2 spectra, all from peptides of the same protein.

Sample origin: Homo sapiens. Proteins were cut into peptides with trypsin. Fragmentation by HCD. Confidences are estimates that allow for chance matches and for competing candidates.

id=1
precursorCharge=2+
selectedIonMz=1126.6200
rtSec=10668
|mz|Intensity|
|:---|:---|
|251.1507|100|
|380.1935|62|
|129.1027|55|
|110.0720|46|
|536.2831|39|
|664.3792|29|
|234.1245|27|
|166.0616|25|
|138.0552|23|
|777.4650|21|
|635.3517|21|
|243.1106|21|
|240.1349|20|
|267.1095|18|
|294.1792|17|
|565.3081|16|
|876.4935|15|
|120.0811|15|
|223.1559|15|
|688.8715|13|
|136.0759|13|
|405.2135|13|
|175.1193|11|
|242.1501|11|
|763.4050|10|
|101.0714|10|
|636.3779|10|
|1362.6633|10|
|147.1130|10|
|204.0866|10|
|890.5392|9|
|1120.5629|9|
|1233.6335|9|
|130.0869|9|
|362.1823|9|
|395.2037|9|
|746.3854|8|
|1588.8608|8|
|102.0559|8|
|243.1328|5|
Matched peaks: b2 at 251.15, b3 at 380.19, y1-H2O at 129.10, immonium H at 110.07, y4 at 536.28, b6 at 664.38, b7 at 777.47, y5 at 635.35, internal NQ at 243.11, internal HE at 267.11, y2 at 294.18, b5 at 565.31, y7 at 876.49, immonium F at 120.08, a2 at 223.16, b12²⁺ at 688.87, y3-NH3 at 405.21, internal LQ at 242.15, y6 at 763.41, immonium Q at 101.07, a6 at 636.38, y1 at 147.11, b8 at 890.54, y9 at 1120.56, y10 at 1233.63, y1-NH3 at 130.09, b3-H2O at 362.18, internal HEK at 395.20, y6-NH3 at 746.39, y13 at 1588.86, immonium E at 102.06, internal LE at 243.13
First choice: LHEKGVLLEIEDLQVNQFK
Match confidence: 99%

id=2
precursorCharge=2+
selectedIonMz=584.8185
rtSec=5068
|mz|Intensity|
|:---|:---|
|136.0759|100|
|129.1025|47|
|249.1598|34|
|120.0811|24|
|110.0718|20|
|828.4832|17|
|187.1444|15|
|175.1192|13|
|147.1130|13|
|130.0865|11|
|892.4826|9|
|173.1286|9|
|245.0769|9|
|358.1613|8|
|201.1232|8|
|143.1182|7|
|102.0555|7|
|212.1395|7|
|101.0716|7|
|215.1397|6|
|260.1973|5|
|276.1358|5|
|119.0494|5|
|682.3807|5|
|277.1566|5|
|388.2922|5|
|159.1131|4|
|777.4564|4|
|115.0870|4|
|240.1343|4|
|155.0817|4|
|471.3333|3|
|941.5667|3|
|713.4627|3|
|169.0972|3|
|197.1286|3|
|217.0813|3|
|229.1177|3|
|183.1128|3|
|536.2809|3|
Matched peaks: immonium Y at 136.08, y1-H2O at 129.10, a2 at 249.16, y7-CH4SO at 828.48, y1 at 147.11, y1-NH3 at 130.09, y7 at 892.48, internal DE at 245.08, internal LDE at 358.16, internal LD-CO at 201.12, immonium E at 102.06, y2 at 260.20, internal M[Oxidation]K at 276.14, b2 at 277.16, y3 at 388.29, y6 at 777.46, y4-CH4SO at 471.33, y8-CH4SO at 941.57, internal DE-CO at 217.08, internal LD at 229.12
First choice: YLDELM[Oxidation]KLK
Match confidence: 99%

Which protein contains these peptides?
Ras GTPase-activating-like protein IQGAP1 (IQGAP1, P46940).